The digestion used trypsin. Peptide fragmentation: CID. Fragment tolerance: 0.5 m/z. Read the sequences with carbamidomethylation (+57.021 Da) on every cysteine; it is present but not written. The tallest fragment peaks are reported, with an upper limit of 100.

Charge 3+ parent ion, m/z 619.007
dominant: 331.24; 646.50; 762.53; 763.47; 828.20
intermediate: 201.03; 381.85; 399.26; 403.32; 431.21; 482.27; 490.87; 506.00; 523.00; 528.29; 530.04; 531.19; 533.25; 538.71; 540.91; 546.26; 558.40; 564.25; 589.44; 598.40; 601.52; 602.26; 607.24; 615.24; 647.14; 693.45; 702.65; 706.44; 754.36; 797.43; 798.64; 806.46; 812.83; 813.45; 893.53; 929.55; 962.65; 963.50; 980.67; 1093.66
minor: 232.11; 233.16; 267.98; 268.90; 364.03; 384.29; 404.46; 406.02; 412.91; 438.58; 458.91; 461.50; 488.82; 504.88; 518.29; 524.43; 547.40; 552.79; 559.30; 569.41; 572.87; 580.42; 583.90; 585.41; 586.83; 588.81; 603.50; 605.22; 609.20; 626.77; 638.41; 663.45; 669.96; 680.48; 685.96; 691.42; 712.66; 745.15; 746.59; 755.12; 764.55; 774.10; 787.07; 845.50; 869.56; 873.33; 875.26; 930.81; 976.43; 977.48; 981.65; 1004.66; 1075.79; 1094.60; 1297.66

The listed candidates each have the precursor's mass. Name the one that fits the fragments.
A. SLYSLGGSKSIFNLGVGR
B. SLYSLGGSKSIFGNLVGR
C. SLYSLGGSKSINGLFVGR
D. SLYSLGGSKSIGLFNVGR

It's B: SLYSLGGSKSIFGNLVGR. Matched b and y ions stand at 24 for A, 27 for B, 23 for C and 23 for D.

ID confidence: 0.99
Explained peaks:
mz,ion
762.53,y7
828.20,y16 2+
646.50,y13 2+
763.47,y7 13C
331.24,y3
980.67,b10
546.26,b5-H2O or y10 2+
381.85,y7 2+
598.40,y6-NH3
1093.66,b11
962.65,y9
812.83,b16 2+
893.53,b9
706.44,b14 2+
564.25,b5
490.87,b10 2+
558.40,y5
201.03,b2
589.44,y11 2+
963.50,y9 13C
232.11,y2
746.59,y15 2+
981.65,b10 13C
1094.60,b11 13C
1297.66,b13